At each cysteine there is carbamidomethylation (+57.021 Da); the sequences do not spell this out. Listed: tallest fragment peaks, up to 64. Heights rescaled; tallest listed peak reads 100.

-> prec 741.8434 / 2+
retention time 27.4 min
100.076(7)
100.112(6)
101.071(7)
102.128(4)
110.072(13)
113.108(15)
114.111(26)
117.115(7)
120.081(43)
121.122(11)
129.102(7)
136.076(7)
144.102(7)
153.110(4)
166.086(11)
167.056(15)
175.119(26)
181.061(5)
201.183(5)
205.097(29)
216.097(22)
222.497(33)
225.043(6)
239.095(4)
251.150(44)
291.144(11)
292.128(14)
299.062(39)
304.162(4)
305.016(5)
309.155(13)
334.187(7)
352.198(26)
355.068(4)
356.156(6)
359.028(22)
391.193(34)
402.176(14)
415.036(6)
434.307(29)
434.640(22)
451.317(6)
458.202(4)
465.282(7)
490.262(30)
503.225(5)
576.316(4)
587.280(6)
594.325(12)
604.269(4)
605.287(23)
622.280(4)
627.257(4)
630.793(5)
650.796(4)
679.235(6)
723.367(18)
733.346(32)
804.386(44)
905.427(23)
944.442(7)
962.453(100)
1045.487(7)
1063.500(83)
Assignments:
imm. Q	101.07
imm. F	120.08
y1	175.12
b2	205.10
int(SQ)	216.10
b3	292.13
y2	304.16
y3	391.19
b4-H2O	402.18
y4	490.26
b5-H2O	503.23
y5-H2O	587.28
y5	605.29
y12-H2O++	630.79
y6	733.35
y7	804.39
y8	905.43
y9-H2O	944.44
y9	962.45
y10-H2O	1045.49
y10	1063.50
Potential peptides: {"FGSQTGTAQDVSER": 0.99}
Elemental formula: C60H95N19O25 | Monoisotopic mass: 1481.6746 Da | Error: -1.6 ppm | Share of listed intensity explained: 53% | Backbone bonds with an ion: 12 of 13 | Protein match: NADPH-dependent diflavin oxidoreductase 1 (NDOR1, Q9UHB4) | Order not fixed by the main ion series: F1-G2

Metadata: Organism of origin: Homo sapiens. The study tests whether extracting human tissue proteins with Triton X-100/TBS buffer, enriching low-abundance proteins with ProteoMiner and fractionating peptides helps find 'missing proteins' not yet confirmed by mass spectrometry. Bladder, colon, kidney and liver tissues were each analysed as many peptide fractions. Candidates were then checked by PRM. Experimental condition: material: kidney tissue; method: LC-MS/MS, Q Exactive HF. The fragments were produced by HCD.